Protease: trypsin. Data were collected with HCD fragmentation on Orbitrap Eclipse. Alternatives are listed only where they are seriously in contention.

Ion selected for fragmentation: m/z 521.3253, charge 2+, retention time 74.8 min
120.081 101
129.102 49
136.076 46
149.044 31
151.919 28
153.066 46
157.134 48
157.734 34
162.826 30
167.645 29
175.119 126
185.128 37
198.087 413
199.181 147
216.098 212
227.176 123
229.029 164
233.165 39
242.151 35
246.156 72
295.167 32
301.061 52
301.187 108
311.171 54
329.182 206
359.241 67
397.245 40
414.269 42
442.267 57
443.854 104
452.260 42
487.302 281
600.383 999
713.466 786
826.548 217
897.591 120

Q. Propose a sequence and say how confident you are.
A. GSALILQLAR (secure)

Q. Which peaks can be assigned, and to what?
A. 157.134 [internal AL-CO] | 175.119 [y1] | 185.128 [internal AL] | 198.087 [b3-H2O] | 199.181 [internal LI-CO] | 216.098 [b3] | 227.176 [internal LI] | 242.151 [internal LQ] | 246.156 [y2] | 301.187 [a4] | 311.171 [b4-H2O] | 329.182 [b4] | 359.241 [y3] | 414.269 [a5] | 442.267 [b5] | 487.302 [y4] | 600.383 [y5] | 713.466 [y6] | 826.548 [y7] | 897.591 [y8]